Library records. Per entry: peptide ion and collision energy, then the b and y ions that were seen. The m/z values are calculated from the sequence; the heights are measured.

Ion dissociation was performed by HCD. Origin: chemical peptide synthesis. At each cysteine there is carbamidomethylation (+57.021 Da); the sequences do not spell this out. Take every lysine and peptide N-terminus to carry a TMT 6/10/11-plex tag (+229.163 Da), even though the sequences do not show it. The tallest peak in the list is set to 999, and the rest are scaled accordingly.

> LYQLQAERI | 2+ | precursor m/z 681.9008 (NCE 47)
132.102 30 y1
288.203 320 y2
343.254 819 b1
365.216 10 y6^2+
417.246 50 y3
488.283 70 y4
506.318 729 b2
616.341 170 y5
634.376 999 b3
729.425 60 y6
747.460 260 b4
857.484 40 y7
875.519 120 b5
946.556 20 b6
1020.547 140 y8

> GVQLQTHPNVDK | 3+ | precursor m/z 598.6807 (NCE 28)
376.276 200 y1
386.260 20 b2
401.237 649 y5^2+
469.766 120 y6^2+
491.303 170 y2
497.288 450 b7^2+
514.319 100 b3
520.290 70 y7^2+
545.814 20 b8^2+
590.371 170 y3
602.835 70 b9^2+
627.403 100 b4
652.370 60 b10^2+
704.414 130 y4
709.883 80 b11^2+
755.461 180 b5
801.467 999 y5
856.509 310 b6
938.526 30 y6
993.568 190 b7

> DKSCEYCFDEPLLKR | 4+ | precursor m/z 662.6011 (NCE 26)
175.119 40 y1
345.197 30 b1
351.731 20 b2^2+
395.247 10 b3^2+
416.250 10 y8^3+
428.303 509 y5^2+
475.263 20 b4^2+
492.824 999 y6^2+
539.784 70 b5^2+
550.337 10 y7^2+
621.315 50 b6^2+
623.871 10 y8^2+
701.331 30 b7^2+
703.887 10 y9^2+
768.402 50 y14^3+
774.865 10 b8^2+
785.418 40 y10^2+
825.095 80 b14^3+
832.378 899 b9^2+
849.940 20 y11^2+
896.900 280 b10^2+
973.471 10 y13^2+

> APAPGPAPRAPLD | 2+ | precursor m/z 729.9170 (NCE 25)
301.207 999 b1
344.182 70 y3
398.260 20 b2
415.219 20 y4
469.297 260 b3
495.772 160 y10^2+
522.811 130 b9^2+
558.330 160 b10^2+
579.817 160 y12^2+
606.856 10 b11^2+
623.371 30 b5
663.398 330 b12^2+
668.373 50 y6
720.424 20 b6
791.461 90 b7
836.462 20 y8
990.537 130 y10
1158.627 400 y12

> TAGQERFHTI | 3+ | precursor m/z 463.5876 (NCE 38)
132.102 220 y1
233.150 230 y2
331.218 190 b1
370.208 20 y3
402.255 210 b2
436.743 999 b6^2+
459.276 260 b3
510.277 410 b7^2+
578.807 559 b8^2+
587.335 130 b4
673.378 20 y5
716.378 70 b5
802.421 20 y6
1019.547 40 b7
1058.538 20 y9

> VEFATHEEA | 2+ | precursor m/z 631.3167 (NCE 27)
329.239 20 b1
348.140 40 y3
457.750 360 b6^2+
485.199 100 y4
522.272 999 b7^2+
586.793 959 b8^2+
605.350 20 b3
676.387 60 b4
777.434 140 b5
914.493 40 b6

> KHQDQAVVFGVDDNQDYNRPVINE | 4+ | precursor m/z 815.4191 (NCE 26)
148.060 153 y1
262.103 819 y2
375.187 236 y3
389.561 42 b6^3+
422.584 42 b7^3+
455.607 69 b8^3+
484.290 222 b4^2+
504.629 28 b9^3+
523.636 125 b10^3+
548.319 42 b5^2+
556.659 42 b11^3+
571.309 264 y5
583.838 166 b6^2+
595.002 42 b12^3+
633.372 694 b7^2+
671.358 83 b14^3+
682.906 999 b8^2+
714.044 180 b15^3+
727.410 139 y6
752.387 111 b16^3+
756.440 486 b9^2+
784.951 638 b10^2+
834.485 416 b11^2+
841.453 194 y7
891.999 166 b12^2+
896.789 583 b19^3+
929.140 42 b20^3+
949.512 222 b13^2+
962.163 624 b21^3+
999.858 597 b22^3+
1004.516 153 y8
1006.534 166 b14^2+
1037.872 28 b23^3+
1119.543 291 y9
1128.077 55 b16^2+
1247.601 28 y10

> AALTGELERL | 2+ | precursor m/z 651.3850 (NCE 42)
132.102 70 y1
288.203 519 y2
301.207 799 b1
372.244 829 b2
417.246 320 y3
485.328 539 b3
530.330 300 y4
585.838 140 b9^2+
586.376 320 b4
643.398 420 b5
659.372 20 y5
716.394 100 y6
772.440 999 b6
817.441 210 y7
885.524 160 b7
930.525 100 y8
1001.563 160 y9
1014.567 150 b8

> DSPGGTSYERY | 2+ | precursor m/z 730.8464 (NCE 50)
182.081 100 y1
338.182 190 y2
345.197 999 b1
432.229 410 b2
438.198 20 y7^2+
467.225 70 y3
529.282 30 b3
586.303 170 b4
630.288 20 y4
643.325 220 b5
744.373 90 b6
831.405 60 b7
875.389 20 y7
932.411 20 y8
1029.464 20 y9
1116.496 50 y10

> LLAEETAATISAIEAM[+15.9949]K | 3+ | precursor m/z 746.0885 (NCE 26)
297.678 26 y3^2+
362.199 51 y4^2+
376.276 410 y1
418.741 128 y5^2+
454.260 51 y6^2+
497.776 77 y7^2+
523.311 461 y2
554.318 51 y8^2+
594.348 743 y3
604.842 26 y9^2+
723.391 999 y4
726.402 51 y12^2+
785.461 77 b5
836.475 563 y5
886.508 102 b6
907.512 307 y6
957.545 179 b7
994.544 589 y7
1028.583 359 b8
1107.628 77 y8
1129.630 205 b9
1208.676 51 y9
1242.714 51 b10
1329.746 51 b11

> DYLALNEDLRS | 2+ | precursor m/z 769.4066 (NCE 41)
262.151 70 y2
345.197 619 b1
375.235 999 y3
490.262 70 y4
508.260 539 b2
619.305 20 y5
621.345 599 b3
692.382 729 b4
733.348 40 y6
805.466 220 b5
846.432 60 y7
917.469 80 y8
919.509 110 b6
1030.553 70 y9
1048.551 50 b7
1163.578 140 b8
1193.616 200 y10